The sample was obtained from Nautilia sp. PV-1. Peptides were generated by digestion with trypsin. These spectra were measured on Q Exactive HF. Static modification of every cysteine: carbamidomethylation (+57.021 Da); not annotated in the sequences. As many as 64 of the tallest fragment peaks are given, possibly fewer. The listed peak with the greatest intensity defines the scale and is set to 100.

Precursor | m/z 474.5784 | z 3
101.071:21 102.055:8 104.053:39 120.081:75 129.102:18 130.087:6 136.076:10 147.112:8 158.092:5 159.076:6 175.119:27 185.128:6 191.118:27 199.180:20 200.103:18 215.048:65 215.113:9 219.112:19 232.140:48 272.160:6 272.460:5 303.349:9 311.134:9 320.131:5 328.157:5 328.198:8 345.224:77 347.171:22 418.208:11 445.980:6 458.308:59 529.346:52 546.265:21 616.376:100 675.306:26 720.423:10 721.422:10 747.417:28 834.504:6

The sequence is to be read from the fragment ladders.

Converting the precursor at m/z 474.5784 (3+) to neutral mass gives 1420.713 Da.

With water plus a proton (19.018) as the starting point, the y ladder from the C-terminus reads:
y1 175.119: +156.101 = R
y2 232.140: +57.021 = G
y3 345.224: +113.084 = L/I
y4 458.308: +113.084 = L/I
y5 529.346: +71.038 = A
y6 616.376: +87.030 = S
y7 747.417: +131.041 = M
Step from the last y ion to MH+: 674.30 = an open gap

b ions, from the N-terminus, starting at a proton (1.007):
b2 219.112: +218.105 = perhaps A + F (order unknown)
b3 347.171: +128.059 = Q
b4 418.208: +71.037 = A
b 546.265: +128.057 = perhaps Q, or A + G (order unknown)
b 675.306: +129.041 = E

What the steps support is [gap 218.105]QA[gap 128.057]EMSALLGR; they leave the rest open. I and L are not distinguished.

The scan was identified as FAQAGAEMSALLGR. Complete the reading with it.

218.105 Da is FA, whose residues add up to 218.106.
128.057 Da is GA, whose residues add up to 128.059.
Whole peptide: calculated 1420.713 Da, measured 1420.713.

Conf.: 99%
Matched peaks: 175.119 [y1]; 232.140 [y2]; 345.224 [y3]; 458.308 [y4]; 529.346 [y5]; 616.376 [y6]; 747.417 [y7]; 219.112 [b2]; 347.171 [b3]; 418.208 [b4]; 546.265 [b6]; 675.306 [b7]; 158.092 [y1-NH3]; 215.113 [y2-NH3]; 328.198 [y3-NH3]; 191.118 [a2]; 159.076 [int SA]; 185.128 [int AL]; 200.103 [int AQ]; 272.160 [int SAL]; 101.071 [immonium Q]; 102.055 [immonium E]; 104.053 [immonium M]; 120.081 [immonium F]